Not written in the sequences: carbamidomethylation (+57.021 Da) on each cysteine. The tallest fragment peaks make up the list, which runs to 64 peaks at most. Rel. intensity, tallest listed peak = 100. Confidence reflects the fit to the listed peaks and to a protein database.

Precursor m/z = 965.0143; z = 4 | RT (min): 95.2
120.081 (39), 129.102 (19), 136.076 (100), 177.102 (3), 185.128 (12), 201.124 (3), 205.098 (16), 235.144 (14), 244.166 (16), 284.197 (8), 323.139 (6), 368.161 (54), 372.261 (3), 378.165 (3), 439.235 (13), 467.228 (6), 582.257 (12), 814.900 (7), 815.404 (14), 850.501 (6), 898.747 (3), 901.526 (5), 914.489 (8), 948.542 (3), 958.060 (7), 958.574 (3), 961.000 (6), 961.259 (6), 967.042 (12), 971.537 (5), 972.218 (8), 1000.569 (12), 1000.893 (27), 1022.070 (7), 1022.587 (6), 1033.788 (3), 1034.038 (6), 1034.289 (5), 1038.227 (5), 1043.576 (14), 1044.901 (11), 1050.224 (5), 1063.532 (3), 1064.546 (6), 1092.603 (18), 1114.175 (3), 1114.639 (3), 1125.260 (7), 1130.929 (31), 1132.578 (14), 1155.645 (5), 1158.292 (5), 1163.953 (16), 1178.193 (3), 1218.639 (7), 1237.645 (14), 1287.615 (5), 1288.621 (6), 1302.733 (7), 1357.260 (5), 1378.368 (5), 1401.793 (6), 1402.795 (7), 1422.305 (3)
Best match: FGYVDFESAEDLEKALELTGLKVFGNEIKLEKPK (90%)
Mods: none
Calculated mass: 3856.0186 Da
Bond coverage: 15 of 33
From protein: Nucleolin (NCL, P19338)
Species: Homo sapiens
Precursor neutral mass: 3856.028 Da
Order not fixed by the main ion series: F1-G2, A9-E13, A15-T19, G20-K22, F24-E31
Annotation:
120.081 immonium F
129.102 y1-H2O
136.076 immonium Y
177.102 a2
185.128 internal AL
205.098 b2
244.166 y2
368.161 b3
372.261 y3
378.165 internal YVD
439.235 a4
467.228 b4
582.257 b5
850.501 y15++
971.537 y26+++
1000.569 y27+++
1043.576 y28+++
1092.603 y29+++
1114.175 y20++
1130.929 y30+++
1163.953 y31+++
1178.193 y21++
1237.645 b33+++
1302.733 y11
1401.793 y12
1402.795 y12 isotope

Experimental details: The origin of the sample is Homo sapiens. For digestion, trypsin was used. Fragmentation technique: HCD.